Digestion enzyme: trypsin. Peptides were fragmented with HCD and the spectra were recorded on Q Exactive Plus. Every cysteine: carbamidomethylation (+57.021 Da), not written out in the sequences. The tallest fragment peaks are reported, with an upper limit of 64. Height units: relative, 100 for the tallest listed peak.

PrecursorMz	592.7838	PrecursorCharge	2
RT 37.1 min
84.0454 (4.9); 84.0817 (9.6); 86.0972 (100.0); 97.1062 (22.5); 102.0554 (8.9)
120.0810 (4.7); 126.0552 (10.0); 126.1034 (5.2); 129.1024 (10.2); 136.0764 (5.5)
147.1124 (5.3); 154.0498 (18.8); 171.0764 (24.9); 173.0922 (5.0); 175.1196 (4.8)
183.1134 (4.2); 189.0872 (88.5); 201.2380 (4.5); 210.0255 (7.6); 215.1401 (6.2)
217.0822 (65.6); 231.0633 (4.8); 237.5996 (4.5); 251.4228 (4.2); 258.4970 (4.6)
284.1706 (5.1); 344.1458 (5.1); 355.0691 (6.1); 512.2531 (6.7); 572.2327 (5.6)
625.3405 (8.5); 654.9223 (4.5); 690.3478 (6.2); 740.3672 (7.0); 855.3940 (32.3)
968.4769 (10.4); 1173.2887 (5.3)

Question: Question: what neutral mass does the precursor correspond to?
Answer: By the relation M = (m/z − 1.00728) × 2, M is 1183.553 Da.

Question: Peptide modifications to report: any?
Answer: Yes, it is modified: a heavy SILAC label on K10.

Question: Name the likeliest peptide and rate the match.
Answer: SEIDDLNNEK(+8.01)
Estimated probability: 99%

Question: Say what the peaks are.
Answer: imm E-H2O = 84.0454; imm L/I = 86.0972; imm E = 102.0554; a2 = 189.0872; b2 = 217.0822; int(DD) = 231.0633; y2 = 284.1706; int(IDD) = 344.1458; y4 = 512.2531; y5 = 625.3405; y6 = 740.3672; y7 = 855.3940; y8 = 968.4769